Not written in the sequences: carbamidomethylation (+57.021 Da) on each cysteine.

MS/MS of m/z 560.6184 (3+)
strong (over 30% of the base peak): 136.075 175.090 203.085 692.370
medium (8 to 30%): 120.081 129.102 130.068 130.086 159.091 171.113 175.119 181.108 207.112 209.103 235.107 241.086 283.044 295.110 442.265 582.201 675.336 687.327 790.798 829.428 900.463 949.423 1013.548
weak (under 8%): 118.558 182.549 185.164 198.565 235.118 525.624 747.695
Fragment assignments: 136.075 (imm. Y), 171.113 (AV internal), 175.090 (a_2), 175.119 (y_1), 181.108 (AH-CO internal), 203.085 (b_2), 207.112 (AY-CO internal), 209.103 (AH internal), 235.107 (AY internal), 235.118 (HP internal), 295.110 (YM internal), 675.336 (y_6-NH3), 692.370 (y_6), 829.428 (y_7), 900.463 (y_8), 1013.548 (y_9)
Possible peptides:
* MAVAYMLAHPYGVTR [very likely, 90%]
Mods: none
Molecular formula: C76H118N20O19S2
Monoisotopic mass: 1678.8324 Da
Backbone bonds with an ion: 6 of 14

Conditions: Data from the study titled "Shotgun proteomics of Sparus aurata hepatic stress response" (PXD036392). The sample was prepared from Sparus aurata. Peptides were generated by digestion with trypsin. MS/MS acquired on Q Exactive.